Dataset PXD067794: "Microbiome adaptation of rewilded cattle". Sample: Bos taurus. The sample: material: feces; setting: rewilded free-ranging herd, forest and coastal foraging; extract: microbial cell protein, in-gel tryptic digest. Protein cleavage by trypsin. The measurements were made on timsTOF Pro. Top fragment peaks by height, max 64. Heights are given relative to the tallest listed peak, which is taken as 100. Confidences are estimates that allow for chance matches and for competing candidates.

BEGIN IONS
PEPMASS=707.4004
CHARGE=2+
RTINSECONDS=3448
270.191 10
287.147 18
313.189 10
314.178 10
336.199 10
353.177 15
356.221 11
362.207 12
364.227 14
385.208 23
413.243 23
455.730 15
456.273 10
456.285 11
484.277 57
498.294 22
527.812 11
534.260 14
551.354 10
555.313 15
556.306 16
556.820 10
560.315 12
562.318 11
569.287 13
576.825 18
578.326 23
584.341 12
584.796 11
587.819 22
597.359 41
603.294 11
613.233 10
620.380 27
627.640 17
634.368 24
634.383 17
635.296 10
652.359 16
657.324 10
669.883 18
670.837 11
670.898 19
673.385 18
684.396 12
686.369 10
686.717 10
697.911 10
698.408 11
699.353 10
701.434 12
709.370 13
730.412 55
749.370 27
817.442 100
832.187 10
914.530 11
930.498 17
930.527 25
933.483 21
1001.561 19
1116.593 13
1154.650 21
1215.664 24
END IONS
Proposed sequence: VVVDALSGLKGDLAG
Confidence: 99%
Modified residues: none | Chemical formula: C62H108N16O21 | Mass error: -0.9 ppm | Explained intensity: 44% | Measured neutral mass: 1412.786 Da | Specificity: one end was not made by the enzyme | Order not fixed by the main ion series: K10-D12
What each peak is: y6 560.315, y7 673.385, y8 730.412, y9 817.442, y10 930.527, y11 1001.561, y12 1116.593, y13 1215.664, b4 413.243, b5 484.277, b6 597.359, b7 684.396, b12 1154.650, b13^2+ 634.368, b14^2+ 669.883, a5 456.285, prec-H2O^2+ 698.408, internal-VVDA 385.208